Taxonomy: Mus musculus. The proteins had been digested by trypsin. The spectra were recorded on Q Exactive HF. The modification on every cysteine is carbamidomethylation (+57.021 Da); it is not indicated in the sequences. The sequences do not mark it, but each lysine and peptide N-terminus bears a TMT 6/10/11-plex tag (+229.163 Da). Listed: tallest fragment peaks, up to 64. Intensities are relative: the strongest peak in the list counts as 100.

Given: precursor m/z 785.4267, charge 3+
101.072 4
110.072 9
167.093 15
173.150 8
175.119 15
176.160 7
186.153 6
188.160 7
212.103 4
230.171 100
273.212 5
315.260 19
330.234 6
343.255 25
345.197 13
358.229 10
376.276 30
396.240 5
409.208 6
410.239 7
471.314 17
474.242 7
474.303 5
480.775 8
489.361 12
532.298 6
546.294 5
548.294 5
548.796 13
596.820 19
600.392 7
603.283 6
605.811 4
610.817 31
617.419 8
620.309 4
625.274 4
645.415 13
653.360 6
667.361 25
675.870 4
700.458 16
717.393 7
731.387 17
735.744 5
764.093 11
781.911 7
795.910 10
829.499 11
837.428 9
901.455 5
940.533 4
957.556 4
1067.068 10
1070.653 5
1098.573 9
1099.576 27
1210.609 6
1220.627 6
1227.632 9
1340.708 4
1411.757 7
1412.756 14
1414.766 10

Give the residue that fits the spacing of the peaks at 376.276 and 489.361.
For a gap of 113.085, the match is leucine or isoleucine (L/I), with residue mass 113.084.

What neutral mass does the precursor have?
2353.258 Da, found by subtracting 1.00728 from the m/z and multiplying the difference by 3.

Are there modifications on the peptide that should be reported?
Yes, specifically oxidation on M10.

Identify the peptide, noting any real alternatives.
DEEKMELQEM[Oxidation]QLK
P(correct): 99%
Other possibilities: nothing close

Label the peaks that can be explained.
101.072 (imm(Q)), 230.171 (cleaved tag), 345.197 (b1), 376.276 (y1), 474.242 (b2), 480.775 (b4++), 489.361 (y2), 546.294 (b5++), 600.392 (y3-NH3), 603.283 (b3), 610.817 (b6++), 617.419 (y3), 667.361 (b7++), 700.458 (y4-CH4SO), 731.387 (b8++), 764.093 (parent-CH4SO+++), 795.910 (b9++), 829.499 (y5-CH4SO), 957.556 (y6-CH4SO), 1220.627 (b6)

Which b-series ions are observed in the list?
b1, b2, b3, b4, b5, b6, b7, b8 and b9.

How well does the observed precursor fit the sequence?
The deviation from the calculated m/z of 785.4232 is +4.5 ppm.